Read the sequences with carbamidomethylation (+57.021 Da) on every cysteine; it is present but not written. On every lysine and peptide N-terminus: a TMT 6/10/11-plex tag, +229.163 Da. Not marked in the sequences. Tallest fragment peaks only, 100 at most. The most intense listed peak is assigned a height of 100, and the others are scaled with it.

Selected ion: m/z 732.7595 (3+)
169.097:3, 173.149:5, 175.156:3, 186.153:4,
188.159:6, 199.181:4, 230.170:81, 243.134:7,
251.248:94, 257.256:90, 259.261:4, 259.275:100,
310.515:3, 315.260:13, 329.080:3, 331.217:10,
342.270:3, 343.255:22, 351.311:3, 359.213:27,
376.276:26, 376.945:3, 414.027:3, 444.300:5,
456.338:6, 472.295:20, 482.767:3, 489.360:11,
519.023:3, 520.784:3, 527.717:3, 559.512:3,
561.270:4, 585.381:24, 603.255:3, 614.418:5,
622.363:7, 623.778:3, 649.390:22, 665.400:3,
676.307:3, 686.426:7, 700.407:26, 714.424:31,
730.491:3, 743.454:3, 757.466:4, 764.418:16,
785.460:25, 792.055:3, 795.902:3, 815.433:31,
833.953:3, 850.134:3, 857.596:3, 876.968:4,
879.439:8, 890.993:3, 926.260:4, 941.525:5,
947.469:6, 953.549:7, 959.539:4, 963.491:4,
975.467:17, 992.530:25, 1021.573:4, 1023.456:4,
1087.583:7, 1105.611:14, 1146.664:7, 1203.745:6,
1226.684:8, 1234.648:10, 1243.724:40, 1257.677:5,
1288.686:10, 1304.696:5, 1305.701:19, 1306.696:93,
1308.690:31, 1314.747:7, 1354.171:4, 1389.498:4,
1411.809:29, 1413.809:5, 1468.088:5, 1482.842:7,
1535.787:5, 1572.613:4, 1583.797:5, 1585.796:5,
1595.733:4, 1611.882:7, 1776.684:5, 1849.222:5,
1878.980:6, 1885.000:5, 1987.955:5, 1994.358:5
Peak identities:
376.276,y1
1146.664,y8
1243.724,y9
622.363,y9(2+)
1314.747,y10
1411.809,y11
1482.842,y12
1611.882,y13
343.255,b1
456.338,b2
585.381,b3
714.424,b4
785.460,b5
953.549,b7
614.418,y3-NH3
743.454,y4-NH3
959.539,y6-NH3
1226.684,y9-NH3
315.260,a1
686.426,a4
757.466,a5
230.170,intact tag
Peptide matches:
1. IIEEAPAPGLSEEVRK (prob. 99%)
Formula: C92[13C]8H168N22[15N]2O30
Calculated mass: 2195.2567 Da
Error: -0.0 ppm
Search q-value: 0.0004
Source protein: 3-methylcrotonyl-CoA carboxylase alpha subunit (MGAL_10B020298, A0A8B6HQN1)
Location: 276-291
Taxon: Mytilus galloprovincialis

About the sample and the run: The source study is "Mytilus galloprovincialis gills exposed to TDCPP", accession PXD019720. Sample origin: Mytilus galloprovincialis. Recorded for this sample: run type: fraction series; material: gills; mixed conditions: control, solvent control (acetone) and TDCPP 10 µg/L at 7 and 28 days; extract: high pH reversed-phase peptide fraction; fraction: fraction 3. The proteins had been digested by trypsin. Instrument of acquisition: LTQ Orbitrap Elite.